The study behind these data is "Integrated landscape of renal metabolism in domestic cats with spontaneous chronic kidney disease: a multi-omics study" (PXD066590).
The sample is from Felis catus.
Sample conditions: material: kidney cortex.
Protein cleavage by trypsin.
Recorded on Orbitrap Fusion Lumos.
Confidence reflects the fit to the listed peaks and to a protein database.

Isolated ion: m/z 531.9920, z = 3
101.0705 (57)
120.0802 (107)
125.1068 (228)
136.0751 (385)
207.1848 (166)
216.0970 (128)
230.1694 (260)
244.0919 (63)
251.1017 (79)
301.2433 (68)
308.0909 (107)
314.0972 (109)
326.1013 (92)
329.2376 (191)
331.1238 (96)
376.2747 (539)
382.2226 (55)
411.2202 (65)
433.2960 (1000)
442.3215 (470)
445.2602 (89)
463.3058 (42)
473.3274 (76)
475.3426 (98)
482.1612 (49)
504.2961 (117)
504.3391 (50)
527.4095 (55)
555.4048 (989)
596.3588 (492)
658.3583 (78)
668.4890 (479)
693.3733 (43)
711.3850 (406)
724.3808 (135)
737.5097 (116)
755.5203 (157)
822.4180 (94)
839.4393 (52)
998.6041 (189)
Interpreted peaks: 433.2960 = y2, 555.4048 = b3, 376.2747 = y1, 596.3588 = y3, 668.4890 = b4, 442.3215 = b2, 711.3850 = y4, 136.0751 = imm(Y), 230.1694 = whole tag, 329.2376 = b1, 998.6041 = b7, 755.5203 = b5, 216.0970 = internal SQ, 737.5097 = b5-H2O, 331.1238 = internal SQD, 822.4180 = y5-NH3, 301.2433 = a1, 411.2202 = y5-H2O^2, 244.0919 = internal QD, 101.0705 = imm(Q), 527.4095 = a3, 839.4393 = y5, 693.3733 = y4-H2O
Best match: [TMT6plex]-VLLLSQDYGK[TMT6plex] (confident)
Matched intensity: 79%; Backbone bonds with an ion: 9 of 9; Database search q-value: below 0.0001; Species: Felis catus